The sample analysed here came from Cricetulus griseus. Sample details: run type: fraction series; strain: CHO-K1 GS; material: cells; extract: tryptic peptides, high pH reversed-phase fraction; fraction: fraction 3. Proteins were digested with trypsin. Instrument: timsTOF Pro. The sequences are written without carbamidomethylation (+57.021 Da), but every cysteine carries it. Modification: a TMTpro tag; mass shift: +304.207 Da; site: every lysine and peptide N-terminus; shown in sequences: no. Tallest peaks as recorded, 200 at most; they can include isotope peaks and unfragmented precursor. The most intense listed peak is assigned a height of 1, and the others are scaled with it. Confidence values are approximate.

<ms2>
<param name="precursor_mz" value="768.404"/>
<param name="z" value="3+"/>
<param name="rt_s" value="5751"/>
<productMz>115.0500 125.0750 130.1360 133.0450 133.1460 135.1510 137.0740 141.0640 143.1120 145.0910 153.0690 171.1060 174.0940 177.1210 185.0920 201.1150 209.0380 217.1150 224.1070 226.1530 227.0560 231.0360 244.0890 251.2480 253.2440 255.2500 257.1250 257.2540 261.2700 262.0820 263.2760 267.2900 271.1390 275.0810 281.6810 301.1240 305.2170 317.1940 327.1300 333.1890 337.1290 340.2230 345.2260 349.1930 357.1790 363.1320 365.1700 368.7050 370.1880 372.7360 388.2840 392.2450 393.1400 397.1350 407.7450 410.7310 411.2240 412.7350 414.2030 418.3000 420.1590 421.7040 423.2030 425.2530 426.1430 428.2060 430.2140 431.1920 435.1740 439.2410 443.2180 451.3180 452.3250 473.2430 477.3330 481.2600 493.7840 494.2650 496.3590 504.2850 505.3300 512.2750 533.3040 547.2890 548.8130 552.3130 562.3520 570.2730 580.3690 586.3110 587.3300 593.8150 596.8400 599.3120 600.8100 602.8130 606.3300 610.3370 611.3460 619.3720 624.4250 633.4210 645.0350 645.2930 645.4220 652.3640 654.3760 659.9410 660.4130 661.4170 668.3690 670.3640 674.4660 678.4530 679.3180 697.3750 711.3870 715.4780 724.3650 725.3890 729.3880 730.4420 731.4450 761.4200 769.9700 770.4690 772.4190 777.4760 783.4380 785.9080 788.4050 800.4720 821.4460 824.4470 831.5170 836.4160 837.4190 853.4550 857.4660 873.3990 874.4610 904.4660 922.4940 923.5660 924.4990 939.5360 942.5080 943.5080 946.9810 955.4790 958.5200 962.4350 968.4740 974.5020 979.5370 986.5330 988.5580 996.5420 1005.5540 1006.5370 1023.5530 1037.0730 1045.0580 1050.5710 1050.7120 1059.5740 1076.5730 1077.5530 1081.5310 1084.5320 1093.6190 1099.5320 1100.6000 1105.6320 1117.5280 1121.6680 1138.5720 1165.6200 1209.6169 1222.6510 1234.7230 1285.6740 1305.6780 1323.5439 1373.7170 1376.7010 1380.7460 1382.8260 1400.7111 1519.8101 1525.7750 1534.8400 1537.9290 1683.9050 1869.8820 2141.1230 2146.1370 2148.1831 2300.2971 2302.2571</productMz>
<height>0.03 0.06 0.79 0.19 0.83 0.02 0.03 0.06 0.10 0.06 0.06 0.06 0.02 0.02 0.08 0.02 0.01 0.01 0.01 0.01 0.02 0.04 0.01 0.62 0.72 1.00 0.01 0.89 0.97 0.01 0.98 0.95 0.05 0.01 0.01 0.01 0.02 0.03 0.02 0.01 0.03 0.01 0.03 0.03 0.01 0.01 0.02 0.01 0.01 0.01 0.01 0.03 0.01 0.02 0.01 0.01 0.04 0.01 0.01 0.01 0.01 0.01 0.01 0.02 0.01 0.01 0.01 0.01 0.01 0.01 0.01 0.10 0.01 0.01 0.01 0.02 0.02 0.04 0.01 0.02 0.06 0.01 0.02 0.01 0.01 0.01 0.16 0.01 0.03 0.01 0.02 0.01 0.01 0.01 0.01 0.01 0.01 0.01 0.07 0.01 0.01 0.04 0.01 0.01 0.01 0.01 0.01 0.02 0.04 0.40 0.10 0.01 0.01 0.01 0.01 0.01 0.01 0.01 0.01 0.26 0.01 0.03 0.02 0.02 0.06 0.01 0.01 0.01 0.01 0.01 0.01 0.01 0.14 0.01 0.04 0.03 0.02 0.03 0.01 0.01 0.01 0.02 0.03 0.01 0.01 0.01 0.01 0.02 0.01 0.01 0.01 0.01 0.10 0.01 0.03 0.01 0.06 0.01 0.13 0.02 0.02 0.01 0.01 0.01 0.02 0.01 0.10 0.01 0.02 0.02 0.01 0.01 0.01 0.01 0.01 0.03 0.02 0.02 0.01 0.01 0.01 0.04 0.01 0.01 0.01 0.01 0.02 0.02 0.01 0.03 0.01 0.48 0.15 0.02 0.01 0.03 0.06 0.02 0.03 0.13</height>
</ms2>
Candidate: SIGVCTTAAGLDQGGCK - confident, 99%
Molecular formula: C83[13C]14H165N23[15N]4O32S2; Calculated monoisotopic mass: 2302.1906 Da; Share of listed intensity explained: 25%; Cleavages seen: 15 of 16; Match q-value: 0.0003; Protein match: Cation-independent mannose-6-phosphate receptor (Igf2r, A0A8C2MX50); Protein positions: 1836-1852; Measured neutral mass: 2302.190 Da; Cleavage: one end was not made by the enzyme; Residues the ladder does not order: G10-L11
Ion assignments: 130.1360 [reporter]; 133.1460 [reporter]; 135.1510 [reporter]; 392.2450 [b1]; 451.3180 [y1]; 452.3250 [y1 M+1]; 477.3330 [a2]; 505.3300 [b2]; 562.3520 [b3]; 611.3460 [y2]; 633.4210 [a4]; 661.4170 [b4]; 668.3690 [y3]; 725.3890 [y4]; 821.4460 [b5]; 836.4160 [y5-NH3]; 837.4190 [y5-NH3 M+1]; 853.4550 [y5]; 922.4940 [b6]; 968.4740 [y6]; 1023.5530 [b7]; 1076.5730 [b8-H2O]; 1138.5720 [y8]; 1165.6200 [b9]; 1209.6169 [y9]